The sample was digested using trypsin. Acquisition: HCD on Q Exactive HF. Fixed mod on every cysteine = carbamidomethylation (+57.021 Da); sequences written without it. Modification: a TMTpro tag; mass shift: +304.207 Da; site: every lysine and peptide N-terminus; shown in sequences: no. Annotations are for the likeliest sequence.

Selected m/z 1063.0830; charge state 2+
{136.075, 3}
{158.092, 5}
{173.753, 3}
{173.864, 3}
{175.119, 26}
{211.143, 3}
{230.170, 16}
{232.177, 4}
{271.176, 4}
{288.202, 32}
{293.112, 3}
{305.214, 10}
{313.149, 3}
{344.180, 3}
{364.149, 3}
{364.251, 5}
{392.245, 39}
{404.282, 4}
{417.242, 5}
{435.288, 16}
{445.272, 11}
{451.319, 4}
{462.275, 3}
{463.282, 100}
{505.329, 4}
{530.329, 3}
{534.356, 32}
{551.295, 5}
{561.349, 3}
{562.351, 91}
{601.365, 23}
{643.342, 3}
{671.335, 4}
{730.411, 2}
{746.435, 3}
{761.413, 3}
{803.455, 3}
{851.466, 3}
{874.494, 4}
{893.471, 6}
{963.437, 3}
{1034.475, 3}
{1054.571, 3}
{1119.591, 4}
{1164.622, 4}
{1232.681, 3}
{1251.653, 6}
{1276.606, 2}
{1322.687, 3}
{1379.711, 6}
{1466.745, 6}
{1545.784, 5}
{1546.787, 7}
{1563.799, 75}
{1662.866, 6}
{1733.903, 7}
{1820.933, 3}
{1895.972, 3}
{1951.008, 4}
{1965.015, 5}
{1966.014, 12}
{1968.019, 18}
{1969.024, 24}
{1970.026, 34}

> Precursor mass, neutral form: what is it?
2124.151 Da, which is the difference m/z − 1.00728 multiplied by 2.

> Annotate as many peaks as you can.
175.119 y1 +R | 288.202 y2 +L | 417.242 y3 +E | 530.329 y4 +L | 601.365 y5 +A | 730.411 y6 +E | 893.471 y7 +Y | 1164.622 y10 +TGI | 1251.653 y11 +S | 1322.687 y12 +A | 1379.711 y13 +G | 1466.745 y14 +S | 1563.799 y15 +P | 1662.866 y16 +V | 1733.903 y17 +A | 392.245 b1 +S | 463.282 b2 +A | 562.351 b3 +V | 746.435 b5 +PS | 803.455 b6 +G | 874.494 b7 +A | 1119.591 b10 +STG | 1232.681 b11 +I | 158.092 y1-NH3 | 271.176 y2-NH3 | 1545.784 y15-H2O | 445.272 b2-H2O | 364.251 a1 | 435.288 a2 | 534.356 a3 | 1054.571 p-NH3^2 | 293.112 YE internal | 313.149 PSGA internal | 364.149 YEA internal | 136.075 Y immonium | 305.214 intact tag | 1546.787 y15-H2O+i

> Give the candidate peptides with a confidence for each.
  SAVPSGASTGIYEALELR [secure, 99%]